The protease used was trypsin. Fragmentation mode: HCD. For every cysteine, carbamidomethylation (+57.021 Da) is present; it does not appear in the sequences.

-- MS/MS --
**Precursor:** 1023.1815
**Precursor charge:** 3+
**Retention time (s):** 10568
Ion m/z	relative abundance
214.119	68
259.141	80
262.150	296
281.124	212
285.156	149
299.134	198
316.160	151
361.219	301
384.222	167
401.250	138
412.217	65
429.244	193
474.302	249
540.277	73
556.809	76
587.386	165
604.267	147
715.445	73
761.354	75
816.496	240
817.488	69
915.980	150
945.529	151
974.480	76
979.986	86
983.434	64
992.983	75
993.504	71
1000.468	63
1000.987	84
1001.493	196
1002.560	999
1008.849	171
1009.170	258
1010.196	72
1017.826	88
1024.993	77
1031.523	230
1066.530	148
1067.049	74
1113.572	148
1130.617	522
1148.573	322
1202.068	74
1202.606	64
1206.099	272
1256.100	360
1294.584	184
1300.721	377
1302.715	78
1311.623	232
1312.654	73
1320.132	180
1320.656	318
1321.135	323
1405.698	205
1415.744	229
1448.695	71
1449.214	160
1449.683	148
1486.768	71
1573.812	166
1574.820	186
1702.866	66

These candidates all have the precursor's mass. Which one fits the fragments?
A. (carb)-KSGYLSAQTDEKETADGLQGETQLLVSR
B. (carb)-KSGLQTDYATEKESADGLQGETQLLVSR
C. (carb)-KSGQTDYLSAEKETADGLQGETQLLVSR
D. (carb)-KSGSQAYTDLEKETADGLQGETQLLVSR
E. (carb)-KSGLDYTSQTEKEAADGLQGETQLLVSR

Which one? B, (carb)-KSGLQTDYATEKESADGLQGETQLLVSR. Matched b and y ion counts: 15 for A, 22 for B, 17 for C, 15 for D and 17 for E.

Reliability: near certain
Ions assigned: {"y2": 262.150, "y3": 361.219, "y4": 474.302, "y5": 587.386, "y6": 715.445, "y7": 816.496, "y8": 945.529, "y9": 1002.560, "y10": 1130.617, "y12": 1300.721, "y13": 1415.744, "y14": 1486.768, "y15": 1573.812, "y16": 1702.866, "y17^2+": 915.980, "y20^2+": 1066.530, "y23^2+": 1256.100, "y24^2+": 1320.132, "y27^2+": 1448.695, "b2": 259.141, "b3": 316.160, "b4": 429.244, "y10-NH3": 1113.572, "y10-H2O^2+": 556.809, "y24-NH3^2+": 1311.623, "b3-NH3": 299.134, "b4-NH3": 412.217, "b5-NH3": 540.277, "a4": 401.250, "y15 M+1": 1574.820}